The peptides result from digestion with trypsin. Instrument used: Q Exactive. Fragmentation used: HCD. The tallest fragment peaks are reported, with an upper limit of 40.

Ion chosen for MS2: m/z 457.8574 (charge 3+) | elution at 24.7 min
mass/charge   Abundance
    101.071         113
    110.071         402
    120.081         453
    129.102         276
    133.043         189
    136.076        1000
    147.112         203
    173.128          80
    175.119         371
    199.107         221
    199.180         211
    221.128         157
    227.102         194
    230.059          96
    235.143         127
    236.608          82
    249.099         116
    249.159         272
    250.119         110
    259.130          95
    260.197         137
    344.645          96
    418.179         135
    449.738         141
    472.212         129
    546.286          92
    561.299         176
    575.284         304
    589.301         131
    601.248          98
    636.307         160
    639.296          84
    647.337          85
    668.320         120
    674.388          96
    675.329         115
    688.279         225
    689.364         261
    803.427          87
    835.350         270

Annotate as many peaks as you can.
[(175.119, "y1 +R"), (472.212, "y3 +HC[+57.0215]"), (236.608, "y3^2"), (601.248, "y4 +E"), (688.279, "y5 +S"), (344.645, "y5^2"), (835.350, "y6 +F"), (418.179, "y6^2"), (133.043, "a1"), (110.071, "immonium H"), (120.081, "immonium F"), (136.076, "immonium Y")]

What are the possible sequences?
C[+57.0215]NYVFSEHC[+57.0215]R
Match confidence: 0.99

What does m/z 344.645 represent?
m/z: 344.645 | Ion: y5^2 | Description: the last 5 residues (SEHCR), charge 2+

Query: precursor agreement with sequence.
Compared with the calculated m/z (457.8571), the error amounts to +0.6 ppm.